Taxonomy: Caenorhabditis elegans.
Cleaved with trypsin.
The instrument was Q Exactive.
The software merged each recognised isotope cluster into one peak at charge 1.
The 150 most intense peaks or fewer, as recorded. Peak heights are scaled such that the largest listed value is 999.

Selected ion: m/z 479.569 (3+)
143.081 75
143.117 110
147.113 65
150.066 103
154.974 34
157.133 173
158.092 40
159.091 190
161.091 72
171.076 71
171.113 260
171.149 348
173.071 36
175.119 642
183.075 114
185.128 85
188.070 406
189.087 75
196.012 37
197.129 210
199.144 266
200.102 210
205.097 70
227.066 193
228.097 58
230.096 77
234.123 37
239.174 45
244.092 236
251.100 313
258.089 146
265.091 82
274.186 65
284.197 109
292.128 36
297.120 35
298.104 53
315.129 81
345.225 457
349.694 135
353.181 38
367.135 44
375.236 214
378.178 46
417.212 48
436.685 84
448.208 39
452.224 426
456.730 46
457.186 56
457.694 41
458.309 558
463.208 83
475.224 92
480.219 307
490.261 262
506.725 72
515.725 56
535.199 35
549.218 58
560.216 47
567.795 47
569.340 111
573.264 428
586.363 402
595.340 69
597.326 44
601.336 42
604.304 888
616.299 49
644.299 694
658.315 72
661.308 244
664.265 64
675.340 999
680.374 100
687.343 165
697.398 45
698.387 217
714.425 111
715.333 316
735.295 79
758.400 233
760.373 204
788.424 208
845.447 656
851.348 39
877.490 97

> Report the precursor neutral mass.
From (m/z − 1.00728) × 3 we get 1435.685 Da.

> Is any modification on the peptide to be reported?
Yes - carbamidomethylation on C5.

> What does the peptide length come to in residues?
Number of residues: 12.

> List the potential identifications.
1. STNPC[Carbamidomethyl]YQQLAVR (0.99)

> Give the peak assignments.
158.092  y1-NH3
161.091  a2
171.076  b2-H2O
175.119  y1
189.087  b2
274.186  y2
284.197  int. LAV
345.225  y3
458.309  y4
535.199  int. NPC[Carbamidomethyl]Y
560.216  b5
567.795  y9 2+
569.340  y5-NH3
586.363  y5
616.299  y10-NH3 2+
675.340  y11 2+
697.398  y6-NH3
714.425  y6
851.348  b7
877.490  y7

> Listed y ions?
y1, y2, y3, y4, y5, y6, y7, y9 and y11.

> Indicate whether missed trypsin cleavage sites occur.
There are none.

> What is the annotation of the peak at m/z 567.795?
Ion: y9 2+. m/z: 567.795. Corresponds to the last 9 residues (PCYQQLAVR), charge 2+.